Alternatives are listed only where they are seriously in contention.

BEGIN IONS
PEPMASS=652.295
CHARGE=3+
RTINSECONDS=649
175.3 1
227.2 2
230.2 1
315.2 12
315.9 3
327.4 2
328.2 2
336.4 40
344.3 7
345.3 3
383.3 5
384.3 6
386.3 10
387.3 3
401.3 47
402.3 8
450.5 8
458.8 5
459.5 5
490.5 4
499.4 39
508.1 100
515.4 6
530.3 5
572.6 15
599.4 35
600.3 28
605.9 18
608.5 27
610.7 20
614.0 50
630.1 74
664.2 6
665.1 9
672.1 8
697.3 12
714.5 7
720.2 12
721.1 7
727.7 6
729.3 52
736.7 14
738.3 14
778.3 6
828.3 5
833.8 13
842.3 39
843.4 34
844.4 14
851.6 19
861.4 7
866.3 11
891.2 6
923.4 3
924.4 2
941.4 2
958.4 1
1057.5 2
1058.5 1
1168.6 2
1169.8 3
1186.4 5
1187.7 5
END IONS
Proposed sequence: [TMT6plex]-REREVDEDS[Phospho]EPER
Confidence in the match: almost certain, 99%
Next best: none close
Modified residues: a TMT 6/10/11-plex tag on the N-terminus and phosphorylation on S9 | Elemental formula: C72[13C]4H125N23[15N]O34P | Calculated monoisotopic mass: 1953.8632 Da | Source protein: Ubiquitin carboxyl-terminal hydrolase 39 (USP39, Q53GS9) | Species: Homo sapiens | Observed mass: 1953.863 Da | Stretches of unproven order: E4-V5, P11-E12
Interpreted peaks: 508.1: b6 2+; 630.1: b8 2+; 729.3: b10-H3PO4 2+; 401.3: y3; 336.4: b3 2+; 842.3: b12-H3PO4 2+; 599.4: y5-H3PO4; 572.6: b7 2+; 736.7: y12-H3PO4 2+; 697.3: y5; 386.3: b1; 672.1: y11-H3PO4 2+; 402.3: y3 isotope; 450.5: b5 2+; 384.3: y3-NH3; 664.2: b9-H3PO4 2+; 515.4: b2; 891.2: b12 2+; 1186.4: y10-H3PO4; 530.3: y4; 383.3: y3-H2O; 923.4: y7-H2O; 387.3: b1 isotope; 941.4: y7; 924.4: y7-H2O isotope; 1057.5: y9-H3PO4; 958.4: y8-H3PO4; 1058.5: y9-H3PO4 isotope

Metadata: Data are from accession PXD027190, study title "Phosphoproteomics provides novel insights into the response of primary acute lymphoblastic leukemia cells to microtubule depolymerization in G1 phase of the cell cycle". Organism of origin: Homo sapiens. Enzyme: trypsin. MS/MS acquired on Orbitrap Fusion Lumos. Fragment masses are of low resolution, good to about 0.5 m/z.